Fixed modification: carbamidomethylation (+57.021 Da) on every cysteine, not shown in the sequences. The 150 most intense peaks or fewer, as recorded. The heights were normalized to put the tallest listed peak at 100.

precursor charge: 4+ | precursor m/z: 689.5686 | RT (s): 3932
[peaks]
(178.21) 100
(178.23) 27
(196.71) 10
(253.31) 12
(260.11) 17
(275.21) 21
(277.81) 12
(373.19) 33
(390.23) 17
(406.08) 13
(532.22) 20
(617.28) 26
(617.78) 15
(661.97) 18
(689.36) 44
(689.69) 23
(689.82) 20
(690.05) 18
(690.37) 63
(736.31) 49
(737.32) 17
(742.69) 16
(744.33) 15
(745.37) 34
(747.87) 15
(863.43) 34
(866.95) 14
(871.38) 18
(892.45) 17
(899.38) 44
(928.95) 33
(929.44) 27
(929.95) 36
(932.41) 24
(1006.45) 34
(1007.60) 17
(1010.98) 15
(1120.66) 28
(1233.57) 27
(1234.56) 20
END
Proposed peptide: DREMFGYMK[GG]LHPEDFPEEDKK
Confidence: highly likely, 90%
Modifications: a diglycine remnant of ubiquitin on K9; Molecular formula: C121H179N31O39S2; Bonds covered: 8 of 20; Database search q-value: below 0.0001; Protein: NADH dehydrogenase [ubiquinone] 1 subunit C2 (NDUFC2, O95298); Residues: 86-106; Residues whose order the peaks leave open: D1-M4, F5-G6, K9-H11, P12-D14, P16-D19
Fragment annotation:
275.21 y2
745.37 y6
373.19 y6^2+
892.45 y7
1233.57 y10
617.28 y10^2+
863.43 y13^2+
928.95 y14^2+
532.22 b4
736.31 b6
899.38 b7
932.41 b14^2+
871.38 a7
617.78 y10^2+ isotope
737.32 b6 isotope
929.44 y14^2+ isotope
929.95 y14^2+ 2nd isotope

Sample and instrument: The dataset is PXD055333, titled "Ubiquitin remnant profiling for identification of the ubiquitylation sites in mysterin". Sample source (organism): Homo sapiens. Enzyme used for proteolysis: trypsin. The peptide ions were fragmented by HCD; the mass spectrometer was Orbitrap Fusion Lumos.